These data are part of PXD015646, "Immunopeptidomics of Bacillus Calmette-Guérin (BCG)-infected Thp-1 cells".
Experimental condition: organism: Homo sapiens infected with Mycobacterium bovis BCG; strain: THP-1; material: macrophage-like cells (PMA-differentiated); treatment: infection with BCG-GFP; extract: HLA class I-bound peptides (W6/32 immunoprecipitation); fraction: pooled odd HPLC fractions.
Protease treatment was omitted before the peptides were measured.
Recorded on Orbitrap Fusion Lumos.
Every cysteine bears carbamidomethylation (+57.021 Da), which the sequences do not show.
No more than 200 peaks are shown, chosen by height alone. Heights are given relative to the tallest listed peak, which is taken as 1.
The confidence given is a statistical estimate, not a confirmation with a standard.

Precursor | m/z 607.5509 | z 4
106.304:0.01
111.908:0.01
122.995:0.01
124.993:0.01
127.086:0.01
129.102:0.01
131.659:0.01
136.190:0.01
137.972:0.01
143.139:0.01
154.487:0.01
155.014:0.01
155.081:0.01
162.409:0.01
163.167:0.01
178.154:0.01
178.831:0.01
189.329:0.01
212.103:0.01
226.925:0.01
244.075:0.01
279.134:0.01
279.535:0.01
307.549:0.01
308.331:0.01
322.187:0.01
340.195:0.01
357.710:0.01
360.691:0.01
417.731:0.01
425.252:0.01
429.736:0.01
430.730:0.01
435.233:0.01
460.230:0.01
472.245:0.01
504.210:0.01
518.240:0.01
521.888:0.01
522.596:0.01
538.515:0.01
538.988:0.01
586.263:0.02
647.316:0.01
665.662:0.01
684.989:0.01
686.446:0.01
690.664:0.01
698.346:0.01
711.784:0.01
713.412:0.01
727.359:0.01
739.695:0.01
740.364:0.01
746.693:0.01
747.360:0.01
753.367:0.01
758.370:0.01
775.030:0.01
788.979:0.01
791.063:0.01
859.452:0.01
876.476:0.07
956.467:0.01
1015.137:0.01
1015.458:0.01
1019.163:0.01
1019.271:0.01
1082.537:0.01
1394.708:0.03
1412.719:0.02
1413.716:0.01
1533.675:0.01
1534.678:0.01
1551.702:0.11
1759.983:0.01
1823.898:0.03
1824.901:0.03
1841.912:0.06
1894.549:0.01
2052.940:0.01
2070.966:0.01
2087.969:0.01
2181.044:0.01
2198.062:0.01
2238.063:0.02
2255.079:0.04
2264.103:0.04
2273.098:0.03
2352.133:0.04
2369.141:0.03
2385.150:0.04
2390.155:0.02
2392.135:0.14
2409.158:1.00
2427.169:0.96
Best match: GPGKMDSRGEHRQDRRERPY (prob. 0.90)
Mods: none; Molecular formula: C98H159N39O32S; Precursor error: +0.4 ppm; Cleavages seen: 9 of 19; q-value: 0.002; Protein match: RNA-binding protein FUS (FUS, P35637); Position in protein: 507-526; Residues the ladder does not order: G1-P2, M5-D6, S7-E10, H11-D14, R16-E17, P19-Y20
Fragment assignments: 2427.169 -> prec, 1551.702 -> b14, 876.476 -> y6, 1841.912 -> y14, 2255.079 -> y18-H2O, 2352.133 -> y19-H2O, 1823.898 -> y14-H2O, 2273.098 -> y18, 1394.708 -> y10-H2O, 1824.901 -> y14-H2O M+1, 1412.719 -> y10, 586.263 -> b6, 2087.969 -> y16, 1015.458 -> b10, 2070.966 -> y16-NH3, 859.452 -> y6-NH3, 2198.062 -> y17-H2O, 127.086 -> a2, 1534.678 -> b14-NH3, 155.081 -> b2, 429.736 -> y6-H2O++, 1413.716 -> y10 M+1, 360.691 -> y5++, 279.134 -> y2, 698.346 -> y10-NH3++, 340.195 -> b4, 435.233 -> y3, 212.103 -> b3, 322.187 -> b4-H2O, 758.370 -> y18+++